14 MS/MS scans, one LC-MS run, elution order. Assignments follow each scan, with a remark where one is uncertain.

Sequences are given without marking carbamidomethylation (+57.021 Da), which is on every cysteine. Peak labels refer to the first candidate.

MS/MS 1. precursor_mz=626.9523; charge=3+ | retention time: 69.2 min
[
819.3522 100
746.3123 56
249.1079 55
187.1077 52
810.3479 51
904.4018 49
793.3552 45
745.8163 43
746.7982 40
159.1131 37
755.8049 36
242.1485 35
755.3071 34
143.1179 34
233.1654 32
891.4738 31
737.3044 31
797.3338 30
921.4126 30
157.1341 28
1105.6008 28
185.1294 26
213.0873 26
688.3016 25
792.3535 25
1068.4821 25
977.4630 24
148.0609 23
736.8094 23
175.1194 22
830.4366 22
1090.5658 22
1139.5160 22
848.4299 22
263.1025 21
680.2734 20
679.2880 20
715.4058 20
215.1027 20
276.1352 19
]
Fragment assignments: no ion series assigned
Ranking: no reliable match
Measured neutral mass: 1877.835 Da

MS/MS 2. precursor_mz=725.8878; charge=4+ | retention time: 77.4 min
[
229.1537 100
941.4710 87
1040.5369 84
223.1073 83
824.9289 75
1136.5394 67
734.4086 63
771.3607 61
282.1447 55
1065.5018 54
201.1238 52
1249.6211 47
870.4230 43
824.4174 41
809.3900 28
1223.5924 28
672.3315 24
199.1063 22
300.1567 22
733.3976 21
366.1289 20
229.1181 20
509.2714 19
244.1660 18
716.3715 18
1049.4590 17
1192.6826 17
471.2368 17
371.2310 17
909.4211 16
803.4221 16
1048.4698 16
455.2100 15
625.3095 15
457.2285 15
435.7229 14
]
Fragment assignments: 509.2714 -> y(4) | 672.3315 -> y(5) | 809.3900 -> y(6) | 1065.5018 -> y(8) | 1136.5394 -> y(9) | 1249.6211 -> y(10) | 625.3095 -> y(10)^2 | 824.4174 -> y(14)^2 | 771.3607 -> b(7) | 870.4230 -> b(8) | 435.7229 -> b(8)^2 | 941.4710 -> b(9) | 471.2368 -> b(9)^2 | 1040.5369 -> b(10) | 1048.4698 -> y(8)-17 | 716.3715 -> y(12)-18^2 | 199.1063 -> PT internal | 201.1238 -> TV internal
Ranking: {"AVNDDKQVAVLVPTTVLAQQHYNTFK selected as M+1": "90%"}
Measured neutral mass: 2899.522 Da (M+1 peak)

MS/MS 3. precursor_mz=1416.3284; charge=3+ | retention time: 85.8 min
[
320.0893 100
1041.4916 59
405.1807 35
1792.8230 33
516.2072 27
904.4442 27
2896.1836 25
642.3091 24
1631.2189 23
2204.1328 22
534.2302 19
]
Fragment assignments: 642.3091 -> y(6) | 904.4442 -> y(8) | 1041.4916 -> y(9) | 1631.2189 -> y(31)^2 | 1792.8230 -> y(34)^2 | 320.0893 -> b(3) | 534.2302 -> b(5) | 516.2072 -> b(5)-18
Ranking: {"DM[Oxidation]GLTQPILGPDGFNDEKYVEGAGAANTNNVHYVSGYSTK selected as M+1": "60%"}
Measured neutral mass: 4245.963 Da (M+1 peak)

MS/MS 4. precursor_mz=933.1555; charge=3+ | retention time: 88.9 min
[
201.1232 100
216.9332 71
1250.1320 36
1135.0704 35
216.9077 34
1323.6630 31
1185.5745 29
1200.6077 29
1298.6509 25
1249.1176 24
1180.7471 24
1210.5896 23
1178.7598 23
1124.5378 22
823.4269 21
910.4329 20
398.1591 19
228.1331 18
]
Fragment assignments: 823.4269 -> y(7) | 1210.5896 -> y(11) | 1323.6630 -> y(12) | 1249.1176 -> y(24)^2 | 1298.6509 -> y(25)^2 | 201.1232 -> b(2) | 228.1331 -> VGA internal
Ranking: {"SLVGATGMEASLDKILSGKDGQVTYQK selected as M+1": "60%"}
Measured neutral mass: 2796.445 Da (M+1 peak)

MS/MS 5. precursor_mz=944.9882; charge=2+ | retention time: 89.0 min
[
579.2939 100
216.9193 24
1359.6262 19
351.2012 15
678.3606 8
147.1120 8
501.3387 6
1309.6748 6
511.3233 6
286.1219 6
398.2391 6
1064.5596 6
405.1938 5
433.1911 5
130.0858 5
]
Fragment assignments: 147.1120 -> y(1) | 351.2012 -> y(3) | 579.2939 -> y(5) | 678.3606 -> y(6) | 1359.6262 -> y(12) | 1309.6748 -> b(12) | 130.0858 -> y(1)-17 | 398.2391 -> b(4)-18 | 511.3233 -> b(5)-18 | 286.1219 -> PMG internal | 433.1911 -> PMGF internal
Ranking: {"KSVTIGFDNTFVPMGFK selected as M+1": "90%"}
Measured neutral mass: 1887.962 Da (M+1 peak)

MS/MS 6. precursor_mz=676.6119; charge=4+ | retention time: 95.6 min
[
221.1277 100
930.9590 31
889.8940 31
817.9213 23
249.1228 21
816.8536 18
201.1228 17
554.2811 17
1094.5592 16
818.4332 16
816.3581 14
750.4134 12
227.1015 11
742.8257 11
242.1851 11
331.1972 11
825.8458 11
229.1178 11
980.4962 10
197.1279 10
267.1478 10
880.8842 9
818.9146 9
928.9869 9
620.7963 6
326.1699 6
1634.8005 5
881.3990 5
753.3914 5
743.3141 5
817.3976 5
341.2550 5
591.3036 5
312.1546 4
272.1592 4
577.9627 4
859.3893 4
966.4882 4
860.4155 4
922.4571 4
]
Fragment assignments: 242.1851 -> b(2) | 341.2550 -> b(3) | 753.3914 -> b(14)^2 | 1634.8005 -> b(15) | 817.9213 -> b(15)^2 | 577.9627 -> b(16)^3 | 930.9590 -> b(17)^2 | 980.4962 -> b(18)^2 | 1094.5592 -> b(20)^2 | 922.4571 -> b(17)-17^2 | 272.1592 -> ITG internal | 326.1699 -> PEV internal | 554.2811 -> PEVLD internal
Ranking: {"LKVFVGSEHTHAAQQ[Deamidated]PEVLDITGLI": "75%", "LKVFVGSEHTHAAQ[Deamidated]QPEVLDITGLI": "10%"}
Measured neutral mass: 2702.418 Da

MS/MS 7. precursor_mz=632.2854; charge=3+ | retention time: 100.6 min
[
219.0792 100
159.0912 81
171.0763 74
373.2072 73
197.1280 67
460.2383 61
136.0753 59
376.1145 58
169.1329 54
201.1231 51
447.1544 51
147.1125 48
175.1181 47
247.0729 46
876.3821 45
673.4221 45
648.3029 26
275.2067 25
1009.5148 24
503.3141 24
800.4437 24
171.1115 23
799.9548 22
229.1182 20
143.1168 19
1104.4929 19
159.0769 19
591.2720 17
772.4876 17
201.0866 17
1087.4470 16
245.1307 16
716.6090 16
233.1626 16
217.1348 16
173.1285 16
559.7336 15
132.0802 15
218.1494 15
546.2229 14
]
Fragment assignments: 147.1125 -> y(1) | 373.2072 -> y(3) | 460.2383 -> y(4) | 591.2720 -> y(5) | 648.3029 -> y(6) | 876.3821 -> y(8) | 1104.4929 -> y(10) | 247.0729 -> b(2) | 376.1145 -> b(3) | 447.1544 -> b(4) | 546.2229 -> b(5) | 219.0792 -> a(2)
Ranking: {"DMEAVMLDINNGMSPEK selected as M+1": "99%"}
Measured neutral mass: 1893.834 Da (M+1 peak)

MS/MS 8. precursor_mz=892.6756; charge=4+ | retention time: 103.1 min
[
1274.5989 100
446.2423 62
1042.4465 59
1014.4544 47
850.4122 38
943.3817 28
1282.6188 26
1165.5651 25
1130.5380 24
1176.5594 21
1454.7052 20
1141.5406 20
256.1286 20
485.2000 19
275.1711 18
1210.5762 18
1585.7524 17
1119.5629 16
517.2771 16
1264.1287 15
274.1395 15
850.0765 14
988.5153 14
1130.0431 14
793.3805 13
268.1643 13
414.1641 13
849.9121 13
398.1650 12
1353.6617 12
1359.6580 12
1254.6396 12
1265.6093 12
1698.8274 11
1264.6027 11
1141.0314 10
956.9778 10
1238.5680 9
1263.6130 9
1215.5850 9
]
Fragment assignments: no ion series assigned
Ranking: unknown
Measured neutral mass: 3566.673 Da

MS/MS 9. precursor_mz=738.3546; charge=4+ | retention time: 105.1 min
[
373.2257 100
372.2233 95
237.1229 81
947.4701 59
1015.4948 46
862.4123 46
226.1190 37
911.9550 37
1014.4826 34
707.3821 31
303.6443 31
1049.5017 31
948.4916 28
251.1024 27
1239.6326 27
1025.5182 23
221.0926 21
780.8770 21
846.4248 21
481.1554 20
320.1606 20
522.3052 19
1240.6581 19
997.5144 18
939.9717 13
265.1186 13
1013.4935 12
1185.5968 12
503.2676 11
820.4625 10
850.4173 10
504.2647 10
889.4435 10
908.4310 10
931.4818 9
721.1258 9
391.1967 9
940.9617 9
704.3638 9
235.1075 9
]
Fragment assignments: 522.3052 -> y(4) | 707.3821 -> y(6) | 820.4625 -> y(7) | 1239.6326 -> y(10) | 889.4435 -> y(15)^2 | 939.9717 -> y(16)^2 | 265.1186 -> b(2) | 931.4818 -> y(8)-17 | 780.8770 -> y(13)-17^2 | 237.1229 -> a(2) | 481.1554 -> SDYD internal
Ranking: {"TYSDYDVNLTSLSNHYQQLNASIFR selected as M+1": "75%", "TYSDYDVN[Deamidated]LTSLSNHYQQLNASIFR": "10%"}
Measured neutral mass: 2949.389 Da (M+1 peak)

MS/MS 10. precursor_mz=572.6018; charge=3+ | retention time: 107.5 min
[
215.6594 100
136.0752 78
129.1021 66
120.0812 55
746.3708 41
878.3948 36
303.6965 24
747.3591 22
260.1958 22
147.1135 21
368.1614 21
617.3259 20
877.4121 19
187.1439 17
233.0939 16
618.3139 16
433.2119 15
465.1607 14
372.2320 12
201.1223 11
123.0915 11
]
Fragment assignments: 147.1135 -> y(1) | 260.1958 -> y(2) | 617.3259 -> y(5) | 746.3708 -> y(6) | 877.4121 -> y(7) | 368.1614 -> b(3) | 129.1021 -> y(1)-18 | 433.2119 -> GFID internal | 120.0812 -> immonium F | 136.0752 -> immonium Y
Ranking: {"YGFIDEIMENNELK selected as M+1": "50%", "YGFIDEIMENN[Deamidated]ELK": "15%", "YGFIDEIMEN[Deamidated]NELK": "15%"}
Measured neutral mass: 1714.784 Da (M+1 peak)

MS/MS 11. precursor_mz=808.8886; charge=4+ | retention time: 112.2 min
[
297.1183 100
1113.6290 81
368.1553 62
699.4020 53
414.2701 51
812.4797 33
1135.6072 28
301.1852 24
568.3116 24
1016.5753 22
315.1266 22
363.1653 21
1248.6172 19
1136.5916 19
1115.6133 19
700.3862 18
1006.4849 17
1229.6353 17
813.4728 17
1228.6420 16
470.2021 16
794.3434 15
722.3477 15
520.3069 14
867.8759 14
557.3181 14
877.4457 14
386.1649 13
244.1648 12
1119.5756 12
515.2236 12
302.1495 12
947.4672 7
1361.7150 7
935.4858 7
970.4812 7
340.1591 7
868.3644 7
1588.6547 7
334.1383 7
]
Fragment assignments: 244.1648 -> y(2) | 301.1852 -> y(3) | 414.2701 -> y(4) | 699.4020 -> y(7) | 812.4797 -> y(8) | 1016.5753 -> y(10) | 1113.6290 -> y(11) | 557.3181 -> y(11)^2 | 1228.6420 -> y(12) | 947.4672 -> y(19)^2 | 315.1266 -> b(3) | 386.1649 -> b(4) | 1248.6172 -> y(24)-18^2 | 297.1183 -> b(3)-18 | 368.1553 -> b(4)-18 | 515.2236 -> b(5)-18 | 302.1495 -> PGF internal | 334.1383 -> FAD internal | 1229.6353 -> y(12) iso1
Ranking: {"EANAFADYTEVKDTEGAAVDPGFLGLDIGPK plus a sodium ion in place of a proton (+21.982 Da), site not determined": "40%"}
Measured neutral mass: 3231.525 Da

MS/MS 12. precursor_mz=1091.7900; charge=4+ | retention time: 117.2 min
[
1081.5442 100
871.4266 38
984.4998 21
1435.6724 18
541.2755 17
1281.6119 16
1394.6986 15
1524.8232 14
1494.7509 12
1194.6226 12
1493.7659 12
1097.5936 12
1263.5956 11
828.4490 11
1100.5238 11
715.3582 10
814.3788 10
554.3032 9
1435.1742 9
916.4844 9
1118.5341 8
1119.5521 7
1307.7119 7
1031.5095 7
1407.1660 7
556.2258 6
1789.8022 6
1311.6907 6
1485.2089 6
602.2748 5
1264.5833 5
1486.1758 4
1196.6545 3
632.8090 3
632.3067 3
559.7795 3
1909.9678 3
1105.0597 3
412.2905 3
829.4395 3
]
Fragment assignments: 554.3032 -> y(4) | 814.3788 -> y(6) | 984.4998 -> y(8) | 1081.5442 -> y(9) | 541.2755 -> y(9)^2 | 1194.6226 -> y(10) | 1307.7119 -> y(11) | 1435.1742 -> y(26)^2 | 916.4844 -> b(9) | 1031.5095 -> b(10) | 1118.5341 -> b(11) | 559.7795 -> b(11)^2 | 1281.6119 -> b(12) | 1394.6986 -> b(13) | 1493.7659 -> b(14) | 1100.5238 -> b(11)-18 | 1263.5956 -> b(12)-18 | 632.3067 -> b(12)-18^2 | 632.8090 -> b(12)-18^2 iso1 | 1435.6724 -> y(26)^2 iso1
Ranking: {"ASPDHPVLVDSYLVGSECEVDAISDGKDVLIPGIMEHIER selected as M+2": "90%"}
Measured neutral mass: 4363.131 Da (M+2 peak)

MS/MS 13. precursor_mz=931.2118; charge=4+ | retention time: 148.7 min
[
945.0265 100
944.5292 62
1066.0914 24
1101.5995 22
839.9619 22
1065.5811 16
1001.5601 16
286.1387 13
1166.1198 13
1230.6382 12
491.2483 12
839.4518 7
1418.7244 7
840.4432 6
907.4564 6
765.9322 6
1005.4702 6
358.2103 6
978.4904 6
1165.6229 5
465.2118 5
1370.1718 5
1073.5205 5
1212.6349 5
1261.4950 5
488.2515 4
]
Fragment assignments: 491.2483 -> y(3) | 1418.7244 -> y(12) | 839.9619 -> y(14)^2 | 945.0265 -> y(16)^2 | 1001.5601 -> y(17)^2 | 1066.0914 -> y(18)^2 | 1101.5995 -> y(19)^2 | 1166.1198 -> y(20)^2 | 1230.6382 -> y(21)^2 | 1073.5205 -> y(9)-18 | 465.2118 -> b(4)-18 | 286.1387 -> Q[Deamidated]GV internal | 358.2103 -> PLF internal
Ranking: {"FAYTYDKNEEEEAELPLFLLTLIQ[Deamidated]GVSDCRR selected as M+1": "45%", "FAYTYDKNEEEEAELPLFLLTLIQGVSDCRR selected as M+2": "35%", "FAYTYDKN[Deamidated]EEEEAELPLFLLTLIQGVSDCRR selected as M+1": "5%"}
Measured neutral mass: 3720.818 Da (M+1 peak)

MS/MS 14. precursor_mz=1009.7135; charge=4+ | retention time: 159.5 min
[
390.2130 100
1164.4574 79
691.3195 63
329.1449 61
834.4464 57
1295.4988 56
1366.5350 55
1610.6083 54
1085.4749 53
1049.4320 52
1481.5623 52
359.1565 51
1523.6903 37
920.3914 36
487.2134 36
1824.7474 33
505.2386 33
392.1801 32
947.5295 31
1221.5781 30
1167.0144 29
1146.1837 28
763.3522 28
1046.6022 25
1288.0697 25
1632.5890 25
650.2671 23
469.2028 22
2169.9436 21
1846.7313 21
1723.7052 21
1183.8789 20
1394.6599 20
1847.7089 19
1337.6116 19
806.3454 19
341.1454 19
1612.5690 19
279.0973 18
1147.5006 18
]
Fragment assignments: 390.2130 -> y(3) | 505.2386 -> y(4) | 691.3195 -> y(5) | 806.3454 -> y(6) | 920.3914 -> y(7) | 1049.4320 -> y(8) | 1164.4574 -> y(9) | 1295.4988 -> y(10) | 1366.5350 -> y(11) | 1481.5623 -> y(12) | 1632.5890 -> y(13) | 1846.7313 -> y(15) | 2169.9436 -> y(18) | 1085.4749 -> y(18)^2 | 1167.0144 -> y(19)^2 | 1288.0697 -> y(21)^2 | 1337.6116 -> y(22)^2 | 1146.1837 -> y(28)^3 | 1183.8789 -> y(29)^3 | 359.1565 -> b(4) | 487.2134 -> b(5) | 341.1454 -> b(4)-18 | 469.2028 -> b(5)-18 | 279.0973 -> DY internal | 329.1449 -> AEQ internal | 392.1801 -> IDY internal
Ranking: {"SAAEQIDYIEELVNKYPIITIEDAMDENDWDGWK with a sodium ion in place of a proton (+21.982 Da); the site is not settled": "90%"}
Measured neutral mass: 4034.825 Da

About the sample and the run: Taxonomy: Streptococcus mutans serotype C. Conditions of this sample: material: cytoplasmic membrane; medium: Terleckyj defined medium; genotype: srtA deletion. Cleaved with trypsin. The experiment used Q Exactive HF as its mass spectrometer.